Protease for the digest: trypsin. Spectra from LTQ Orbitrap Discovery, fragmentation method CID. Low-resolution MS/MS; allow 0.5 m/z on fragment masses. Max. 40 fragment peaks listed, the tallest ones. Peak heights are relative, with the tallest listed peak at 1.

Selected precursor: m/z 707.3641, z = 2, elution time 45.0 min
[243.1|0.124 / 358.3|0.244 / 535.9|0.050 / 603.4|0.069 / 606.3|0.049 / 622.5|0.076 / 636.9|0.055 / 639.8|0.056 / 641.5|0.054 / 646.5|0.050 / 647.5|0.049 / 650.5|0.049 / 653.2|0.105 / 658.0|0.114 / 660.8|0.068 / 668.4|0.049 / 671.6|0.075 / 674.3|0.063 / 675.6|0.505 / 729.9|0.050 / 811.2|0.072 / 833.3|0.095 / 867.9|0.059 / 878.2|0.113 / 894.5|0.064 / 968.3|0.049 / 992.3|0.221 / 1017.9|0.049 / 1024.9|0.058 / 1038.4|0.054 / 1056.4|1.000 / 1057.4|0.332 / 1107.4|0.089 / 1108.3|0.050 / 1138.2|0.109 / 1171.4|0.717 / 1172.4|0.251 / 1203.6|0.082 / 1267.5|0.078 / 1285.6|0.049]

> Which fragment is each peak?
m/z 1056.4: y8
m/z 1171.4: y9
m/z 650.5: y10++
m/z 243.1: b2
m/z 878.2: b7
m/z 1138.2: b9
m/z 1267.5: b10
m/z 1038.4: y8-H2O
m/z 358.3: b6++ or b3
m/z 1057.4: y8 isotope
m/z 1172.4: y9 isotope

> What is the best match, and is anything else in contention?
1) (+57.02)-GKDPLM(+15.99)YFIEK	0.85
2) none of these	0.15